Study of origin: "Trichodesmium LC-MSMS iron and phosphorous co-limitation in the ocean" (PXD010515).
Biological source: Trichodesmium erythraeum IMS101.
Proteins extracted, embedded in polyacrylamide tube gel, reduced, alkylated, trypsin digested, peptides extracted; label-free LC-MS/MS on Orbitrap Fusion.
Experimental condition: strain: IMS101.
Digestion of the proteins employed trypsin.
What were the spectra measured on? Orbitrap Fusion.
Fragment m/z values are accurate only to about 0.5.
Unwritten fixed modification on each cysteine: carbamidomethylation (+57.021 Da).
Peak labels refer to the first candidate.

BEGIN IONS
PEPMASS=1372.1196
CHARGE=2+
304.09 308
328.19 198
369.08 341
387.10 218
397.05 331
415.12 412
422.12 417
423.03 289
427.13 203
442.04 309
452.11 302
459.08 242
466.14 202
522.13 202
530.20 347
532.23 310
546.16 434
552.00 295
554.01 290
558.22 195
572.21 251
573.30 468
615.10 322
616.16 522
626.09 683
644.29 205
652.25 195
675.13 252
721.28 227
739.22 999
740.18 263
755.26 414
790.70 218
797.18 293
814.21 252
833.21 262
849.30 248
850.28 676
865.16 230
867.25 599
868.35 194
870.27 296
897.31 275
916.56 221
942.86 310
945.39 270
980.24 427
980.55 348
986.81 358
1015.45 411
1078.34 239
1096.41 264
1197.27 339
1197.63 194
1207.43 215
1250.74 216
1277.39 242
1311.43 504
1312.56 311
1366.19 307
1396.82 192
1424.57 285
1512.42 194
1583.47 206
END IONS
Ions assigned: y4 at 422.12, y6 at 652.25, y7 at 739.22, y8 at 867.25, y9 at 980.24, y12 at 1311.43, y13 at 1424.57, b5 at 532.23, y7-H2O at 721.28, y10-NH3 at 1078.34, y17-H2O(2+) at 897.31, a8 at 833.21, y8-H2O or y16(2+) at 849.30, y7 13C at 740.18, y8 13C at 868.35, y12 13C at 1312.56
Sequence: VESDTELSADNASIDTDIQSTESTSK (90%)
PTMs: none
Calculated mass: 2742.2203 Da
Backbone bonds with an ion: 8 of 25
From protein: Protein GrpE (grpE, Q114R5)
Taxon: Trichodesmium erythraeum
Neutral mass: 2742.225 Da